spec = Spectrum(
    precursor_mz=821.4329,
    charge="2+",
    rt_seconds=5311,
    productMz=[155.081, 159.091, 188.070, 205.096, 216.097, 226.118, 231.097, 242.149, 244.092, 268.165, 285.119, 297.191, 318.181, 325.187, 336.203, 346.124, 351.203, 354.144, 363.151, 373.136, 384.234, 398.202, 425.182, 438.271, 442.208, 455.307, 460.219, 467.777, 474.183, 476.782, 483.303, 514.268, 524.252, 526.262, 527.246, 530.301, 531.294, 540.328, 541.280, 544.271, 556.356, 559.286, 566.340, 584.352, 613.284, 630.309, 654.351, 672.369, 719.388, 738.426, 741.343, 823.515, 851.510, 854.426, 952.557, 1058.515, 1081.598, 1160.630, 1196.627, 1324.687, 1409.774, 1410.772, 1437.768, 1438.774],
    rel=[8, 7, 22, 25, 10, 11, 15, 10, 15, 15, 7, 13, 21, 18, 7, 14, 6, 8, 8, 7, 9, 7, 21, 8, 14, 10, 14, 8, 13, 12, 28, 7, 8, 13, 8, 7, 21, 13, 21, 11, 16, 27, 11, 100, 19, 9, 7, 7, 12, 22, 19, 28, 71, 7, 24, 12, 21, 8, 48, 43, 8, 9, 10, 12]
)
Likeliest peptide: RAGVVTPGITEDQLW
P(correct): 0.99
PTMs: none; Molecular formula: C73H116N20O23; Calculated monoisotopic mass: 1640.8522 Da; Share of listed intensity explained: 66%; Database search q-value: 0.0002; Protein match: Sideroflexin-3 (SFXN3, Q9BWM7); Position in protein: 54-68; Measured neutral mass: 1640.851 Da; Residues the ladder does not order: R1-V4, P7-G8
Interpreted peaks: 584.352 = b6 | 851.510 = b9 | 1196.627 = b12 | 1324.687 = b13 | 483.303 = b5 | 823.515 = a9 | 205.096 = y1 | 952.557 = b10 | 738.426 = b8 | 318.181 = y2 | 1081.598 = b11 | 613.284 = internal PGITED | 556.356 = a6 | 244.092 = internal DQ | 268.165 = internal PGI | 231.097 = internal TE | 346.124 = internal TED | 474.183 = internal TEDQ | 719.388 = b14^2 | 1438.774 = b14 iso1 | 1058.515 = y9 | 476.782 = b10^2 | 566.340 = b6-H2O | 455.307 = a5 | 216.097 = internal DQ-CO | 242.149 = internal QL | 1437.768 = b14 | 384.234 = b4 | 1410.772 = a14 iso1 | 155.081 = internal PG | 1409.774 = a14 | 467.777 = b10-H2O^2 | 159.091 = imm W | 373.136 = internal EDQ

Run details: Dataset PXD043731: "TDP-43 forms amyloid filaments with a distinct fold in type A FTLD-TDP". Source organism: Homo sapiens. Protease: chymotrypsin. Mass spectrometer: Orbitrap Eclipse. Fragmentation method: HCD.